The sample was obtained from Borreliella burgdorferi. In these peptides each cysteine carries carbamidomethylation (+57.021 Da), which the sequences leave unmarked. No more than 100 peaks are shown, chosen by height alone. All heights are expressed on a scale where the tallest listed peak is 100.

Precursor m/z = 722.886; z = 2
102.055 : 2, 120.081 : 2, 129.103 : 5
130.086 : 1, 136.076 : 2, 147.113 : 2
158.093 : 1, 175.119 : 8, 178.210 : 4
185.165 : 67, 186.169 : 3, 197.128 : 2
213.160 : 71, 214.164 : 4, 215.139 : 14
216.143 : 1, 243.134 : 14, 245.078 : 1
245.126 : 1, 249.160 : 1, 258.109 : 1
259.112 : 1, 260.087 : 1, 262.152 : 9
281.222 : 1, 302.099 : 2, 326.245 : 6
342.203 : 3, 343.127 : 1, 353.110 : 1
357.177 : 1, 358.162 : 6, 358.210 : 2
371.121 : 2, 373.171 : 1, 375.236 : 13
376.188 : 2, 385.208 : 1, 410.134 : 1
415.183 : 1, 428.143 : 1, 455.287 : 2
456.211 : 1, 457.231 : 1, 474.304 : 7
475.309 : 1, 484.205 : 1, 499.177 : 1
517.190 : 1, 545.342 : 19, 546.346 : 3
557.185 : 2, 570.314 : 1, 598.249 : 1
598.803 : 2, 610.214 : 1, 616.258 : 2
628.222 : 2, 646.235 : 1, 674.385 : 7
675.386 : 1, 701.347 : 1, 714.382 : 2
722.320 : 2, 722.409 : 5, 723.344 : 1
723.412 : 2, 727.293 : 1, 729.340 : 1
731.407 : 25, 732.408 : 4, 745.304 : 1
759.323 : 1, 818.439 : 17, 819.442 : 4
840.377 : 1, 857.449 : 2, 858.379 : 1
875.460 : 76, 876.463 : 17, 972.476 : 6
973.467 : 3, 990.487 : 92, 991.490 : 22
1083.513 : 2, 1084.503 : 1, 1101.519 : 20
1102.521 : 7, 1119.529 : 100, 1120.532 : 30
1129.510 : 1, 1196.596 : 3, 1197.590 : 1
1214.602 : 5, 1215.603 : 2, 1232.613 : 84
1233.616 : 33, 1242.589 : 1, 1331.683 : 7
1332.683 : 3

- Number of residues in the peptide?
  A total of 13 residues.

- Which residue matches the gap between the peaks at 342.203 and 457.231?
  The spacing of 115.028 matches asparagine (N) with deamidation, whose residue mass is 115.027.

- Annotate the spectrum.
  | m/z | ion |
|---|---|
| 102.055 | imm. E |
| 129.103 | y1-H2O |
| 130.086 | y1-NH3 |
| 147.113 | y1 |
| 185.165 | a2 |
| 186.169 | a2+i |
| 213.160 | b2 |
| 214.164 | b2+i |
| 215.139 | int IE-CO |
| 216.143 | int IE-CO+i |
| 243.134 | int IE |
| 245.078 | int EN(+0.98) |
| 342.203 | b3 |
| 358.162 | int EN(+0.98)I |
| 457.231 | b4 |
| 570.314 | b5 |
| 714.382 | prec-NH3(2+) |
| 857.449 | y8-H2O |
| 875.460 | y8 |
| 876.463 | y8+i |
| 1214.602 | y11-H2O |
| 1215.603 | y11-H2O+i |
| 1232.613 | y11 |
| 1233.616 | y11+i |
| 1331.683 | y12 |
| 1332.683 | y12+i |

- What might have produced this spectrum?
  LVEN(+0.98)IEM(+15.99)GKPGLK
Reliability: 90%
Runners-up: none

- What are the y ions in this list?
  y1, y8, y11 and y12.

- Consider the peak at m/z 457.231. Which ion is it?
  At m/z 457.231: b4, corresponding to the first 4 residues (LVEN), charge 1+.